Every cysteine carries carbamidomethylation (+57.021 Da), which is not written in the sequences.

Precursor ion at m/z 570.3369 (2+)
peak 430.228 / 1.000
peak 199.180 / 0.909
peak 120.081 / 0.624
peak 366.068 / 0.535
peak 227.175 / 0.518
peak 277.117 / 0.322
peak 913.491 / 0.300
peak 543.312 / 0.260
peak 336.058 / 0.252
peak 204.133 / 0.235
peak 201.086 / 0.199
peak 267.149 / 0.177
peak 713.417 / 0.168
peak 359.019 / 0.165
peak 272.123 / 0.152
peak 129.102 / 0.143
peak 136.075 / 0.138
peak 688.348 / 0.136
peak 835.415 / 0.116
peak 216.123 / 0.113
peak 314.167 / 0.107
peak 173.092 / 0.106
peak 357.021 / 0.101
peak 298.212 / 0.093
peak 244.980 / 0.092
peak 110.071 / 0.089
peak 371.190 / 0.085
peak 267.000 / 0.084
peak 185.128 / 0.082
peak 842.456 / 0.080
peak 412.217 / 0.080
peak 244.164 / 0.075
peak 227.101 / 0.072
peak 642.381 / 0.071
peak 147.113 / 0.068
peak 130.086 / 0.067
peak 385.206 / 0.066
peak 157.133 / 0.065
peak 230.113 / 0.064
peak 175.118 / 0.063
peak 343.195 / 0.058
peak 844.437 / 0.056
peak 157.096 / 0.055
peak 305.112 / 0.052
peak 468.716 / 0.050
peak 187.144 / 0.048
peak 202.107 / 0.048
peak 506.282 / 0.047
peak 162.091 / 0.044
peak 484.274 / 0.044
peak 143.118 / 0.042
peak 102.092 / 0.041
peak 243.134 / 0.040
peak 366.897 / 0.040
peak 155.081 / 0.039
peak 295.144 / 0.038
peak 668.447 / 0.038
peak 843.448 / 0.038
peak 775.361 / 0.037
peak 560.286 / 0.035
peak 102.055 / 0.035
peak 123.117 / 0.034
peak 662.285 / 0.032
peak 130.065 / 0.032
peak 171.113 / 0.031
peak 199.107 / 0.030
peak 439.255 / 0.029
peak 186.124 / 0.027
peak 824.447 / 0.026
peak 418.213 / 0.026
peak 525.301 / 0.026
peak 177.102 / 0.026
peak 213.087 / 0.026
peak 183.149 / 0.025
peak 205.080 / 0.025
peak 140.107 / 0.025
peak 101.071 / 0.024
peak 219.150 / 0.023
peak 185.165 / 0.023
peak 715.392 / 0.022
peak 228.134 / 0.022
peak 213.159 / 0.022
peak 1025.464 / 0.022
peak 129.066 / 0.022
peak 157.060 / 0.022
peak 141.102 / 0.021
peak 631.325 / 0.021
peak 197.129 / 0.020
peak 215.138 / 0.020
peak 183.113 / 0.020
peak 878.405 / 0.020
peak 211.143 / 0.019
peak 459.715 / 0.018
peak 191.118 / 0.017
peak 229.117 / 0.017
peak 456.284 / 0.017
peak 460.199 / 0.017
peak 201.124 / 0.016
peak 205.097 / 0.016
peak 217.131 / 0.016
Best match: LLAEAVLPEGK (confident)
Modified residues: none; Mass error: -0.5 ppm; Bond coverage: 8 of 10; Precursor neutral mass: 1138.659 Da; Order not shown by the fragments: P8-E9
Peak labels:
m/z 102.055: E immonium
m/z 129.102: y1-H2O
m/z 130.086: y1-NH3
m/z 147.113: y1
m/z 186.124: y2-H2O
m/z 199.180: a2
m/z 204.133: y2
m/z 227.175: b2
m/z 272.123: internal AEA
m/z 298.212: b3
m/z 371.190: internal AEAV
m/z 385.206: internal LAEA
m/z 412.217: y4-H2O
m/z 430.228: y4
m/z 439.255: internal VLPE
m/z 525.301: y5-H2O
m/z 543.312: y5
m/z 642.381: y6
m/z 713.417: y7
m/z 824.447: y8-H2O
m/z 842.456: y8
m/z 913.491: y9

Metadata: Proteins were cut into peptides with trypsin. The instrument was Q Exactive. The software merged each recognised isotope cluster into one peak at charge 1.